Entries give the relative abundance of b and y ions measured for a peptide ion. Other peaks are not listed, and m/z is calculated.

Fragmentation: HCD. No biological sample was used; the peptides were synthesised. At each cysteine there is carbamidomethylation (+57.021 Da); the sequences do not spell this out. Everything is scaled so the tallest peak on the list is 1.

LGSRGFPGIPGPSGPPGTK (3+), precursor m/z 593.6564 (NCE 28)
147.113=0.034 (y1)
171.113=0.005 (b2)
248.160=0.003 (y2)
305.182=0.005 (y3)
358.198=0.003 (b7^2)
370.701=0.198 (y8^2)
386.709=0.044 (b8^2)
399.211=0.027 (y9^2)
402.235=0.008 (y4)
414.246=0.004 (b4)
443.251=0.036 (b9^2)
447.738=1.000 (y10^2)
491.777=0.009 (b10^2)
499.287=0.028 (y5)
504.280=0.008 (y11^2)
520.288=0.008 (b11^2)
556.309=0.035 (y6)
618.336=0.018 (b6)
643.341=0.027 (y7)
740.394=0.084 (y8)
772.410=0.166 (b8)
797.415=0.098 (y9)
885.494=0.383 (b9)
894.468=0.182 (y10)
1039.568=0.012 (b11)

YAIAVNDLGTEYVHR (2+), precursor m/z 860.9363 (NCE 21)
175.119=0.009 (y1)
235.108=0.006 (b2)
312.178=0.015 (y2)
348.192=0.006 (b3)
411.246=0.003 (y3)
419.229=0.011 (b4)
518.297=0.009 (b5)
574.310=0.005 (y4)
602.291=0.004 (y10^2)
687.344=0.023 (y12^2)
743.886=0.023 (y13^2)
747.367=0.009 (b7)
804.400=0.006 (y6)
860.451=0.401 (b8)
861.421=1.000 (y7)
917.473=0.003 (b9)
974.505=0.011 (y8)
1089.532=0.008 (y9)
1203.575=0.028 (y10)
1302.644=0.013 (y11)
1373.681=0.006 (y12)
1546.754=0.006 (b14)

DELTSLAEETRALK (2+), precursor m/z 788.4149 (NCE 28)
147.113=0.313 (y1)
245.077=0.896 (b2)
260.197=0.127 (y2)
331.234=0.088 (y3)
358.161=0.480 (b3)
459.209=0.342 (b4)
487.335=0.094 (y4)
515.798=0.031 (y9^2)
546.241=0.083 (b5)
559.314=0.202 (y10^2)
588.383=0.182 (y5)
609.838=0.496 (y11^2)
623.302=0.148 (b11^2)
658.820=0.083 (b12^2)
659.325=0.114 (b6)
666.380=0.535 (y12^2)
715.362=0.026 (b13^2)
717.425=0.252 (y6)
730.362=0.104 (b7)
730.901=0.332 (y13^2)
846.468=0.476 (y7)
859.404=0.023 (b8)
917.505=1.000 (y8)
988.447=0.013 (b9)
1030.589=0.328 (y9)
1117.621=0.550 (y10)
1218.669=0.328 (y11)
1245.596=0.043 (b11)
1316.633=0.077 (b12)
1331.753=0.032 (y12)
1429.717=0.065 (b13)